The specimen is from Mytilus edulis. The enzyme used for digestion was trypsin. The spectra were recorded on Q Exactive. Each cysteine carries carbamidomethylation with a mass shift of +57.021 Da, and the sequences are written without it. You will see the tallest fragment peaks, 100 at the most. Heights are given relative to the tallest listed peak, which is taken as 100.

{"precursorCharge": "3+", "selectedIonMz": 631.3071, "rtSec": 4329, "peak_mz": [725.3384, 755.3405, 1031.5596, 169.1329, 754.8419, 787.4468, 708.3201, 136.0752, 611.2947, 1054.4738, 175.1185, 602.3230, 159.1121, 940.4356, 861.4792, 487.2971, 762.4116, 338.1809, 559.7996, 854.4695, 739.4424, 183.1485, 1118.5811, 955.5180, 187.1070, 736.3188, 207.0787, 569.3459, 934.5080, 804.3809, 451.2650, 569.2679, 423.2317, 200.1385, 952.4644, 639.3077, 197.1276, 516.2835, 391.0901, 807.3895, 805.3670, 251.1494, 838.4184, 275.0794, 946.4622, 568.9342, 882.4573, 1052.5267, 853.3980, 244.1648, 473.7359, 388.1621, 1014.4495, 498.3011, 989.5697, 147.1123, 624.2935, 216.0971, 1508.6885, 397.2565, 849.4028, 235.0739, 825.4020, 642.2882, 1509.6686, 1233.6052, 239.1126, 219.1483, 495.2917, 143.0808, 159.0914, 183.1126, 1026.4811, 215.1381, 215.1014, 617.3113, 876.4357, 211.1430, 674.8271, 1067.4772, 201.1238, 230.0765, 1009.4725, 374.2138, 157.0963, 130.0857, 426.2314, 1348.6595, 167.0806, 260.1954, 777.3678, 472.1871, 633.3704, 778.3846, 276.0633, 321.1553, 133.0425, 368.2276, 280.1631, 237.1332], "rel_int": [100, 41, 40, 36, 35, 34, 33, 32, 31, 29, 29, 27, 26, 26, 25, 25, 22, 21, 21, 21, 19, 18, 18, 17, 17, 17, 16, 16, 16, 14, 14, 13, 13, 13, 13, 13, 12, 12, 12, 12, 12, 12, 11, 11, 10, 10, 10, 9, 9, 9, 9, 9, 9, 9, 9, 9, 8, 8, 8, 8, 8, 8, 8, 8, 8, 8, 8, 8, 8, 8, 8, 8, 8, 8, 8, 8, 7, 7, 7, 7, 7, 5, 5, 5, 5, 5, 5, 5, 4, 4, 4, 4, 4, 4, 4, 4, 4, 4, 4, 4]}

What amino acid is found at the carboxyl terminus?
Arginine, written R.

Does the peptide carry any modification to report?
None to report.

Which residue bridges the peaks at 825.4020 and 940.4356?
That is a gap of 115.0336, so it matches aspartate (D) (residue mass 115.0269).

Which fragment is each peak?
133.0425: immonium C(cam) | 136.0752: immonium Y | 159.1121: a(2) | 175.1185: y(1) | 187.1070: b(2) | 321.1553: y(2)-NH3 | 338.1809: y(2) | 388.1621: internal INC | 423.2317: b(4) | 451.2650: y(3) | 569.2679: y(14)+++ | 611.2947: y(4) | 639.3077: b(6) | 725.3384: y(5) | 807.3895: b(8)-H2O | 825.4020: b(8) | 838.4184: y(6) | 853.3980: y(14)++ | 940.4356: b(9) | 952.4644: y(7) | 1026.4811: a(10) | 1054.4738: b(10)

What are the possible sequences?
SVVHTDSVDNINCLYR
Chance of being right: 90%